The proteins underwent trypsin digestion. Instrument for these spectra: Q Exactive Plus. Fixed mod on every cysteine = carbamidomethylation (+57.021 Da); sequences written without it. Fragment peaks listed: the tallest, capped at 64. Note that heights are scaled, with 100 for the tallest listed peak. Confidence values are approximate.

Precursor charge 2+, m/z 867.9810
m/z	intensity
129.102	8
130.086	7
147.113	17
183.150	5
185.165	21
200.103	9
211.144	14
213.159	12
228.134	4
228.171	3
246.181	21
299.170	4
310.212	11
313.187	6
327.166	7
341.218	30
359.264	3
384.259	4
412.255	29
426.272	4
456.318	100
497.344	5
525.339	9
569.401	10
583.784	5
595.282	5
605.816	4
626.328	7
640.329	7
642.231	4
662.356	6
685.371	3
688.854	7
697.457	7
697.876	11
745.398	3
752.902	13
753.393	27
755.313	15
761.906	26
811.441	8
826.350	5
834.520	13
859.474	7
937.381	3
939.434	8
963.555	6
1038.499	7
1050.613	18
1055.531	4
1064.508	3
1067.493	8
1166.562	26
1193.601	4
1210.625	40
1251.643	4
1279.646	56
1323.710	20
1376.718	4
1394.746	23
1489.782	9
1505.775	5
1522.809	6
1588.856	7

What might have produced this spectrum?
  LVQALCSEHQIPLVK | 0.99

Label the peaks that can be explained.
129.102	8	y_1-H2O
130.086	7	y_1-NH3
147.113	17	y_1
183.150	5	int(IP-CO)
185.165	21	a_2
200.103	9	int(QA)
211.144	14	int(IP)
213.159	12	b_2
228.134	4	int(VQ)
228.171	3	y_2-H2O
246.181	21	y_2
299.170	4	int(VQA)
310.212	11	int(PLV)
313.187	6	int(QAL)
327.166	7	unknown
341.218	30	b_3
359.264	3	y_3
384.259	4	a_4
412.255	29	b_4
426.272	4	unknown
456.318	100	y_4
497.344	5	a_5
525.339	9	b_5
569.401	10	y_5
583.784	5	b_10 2+
595.282	5	unknown
605.816	4	y_10 2+
626.328	7	unknown
640.329	7	b_11 2+
642.231	4	unknown
662.356	6	y_11 2+
685.371	3	b_6
688.854	7	b_12 2+
697.457	7	y_6
697.876	11	y_12 2+
745.398	3	b_13 2+
752.902	13	y_13-H2O 2+
753.393	27	y_13-NH3 2+
755.313	15	unknown
761.906	26	y_13 2+
811.441	8	y_14 2+
826.350	5	unknown
834.520	13	y_7
859.474	7	precursor-NH3 2+
937.381	3	unknown
939.434	8	unknown
963.555	6	y_8
1038.499	7	b_9
1050.613	18	unknown
1055.531	4	unknown
1064.508	3	unknown
1067.493	8	unknown
1166.562	26	b_10
1193.601	4	y_10-NH3
1210.625	40	y_10
1251.643	4	a_11
1279.646	56	b_11
1323.710	20	y_11
1376.718	4	unknown
1394.746	23	y_12
1489.782	9	b_13
1505.775	5	y_13-NH3
1522.809	6	y_13
1588.856	7	b_14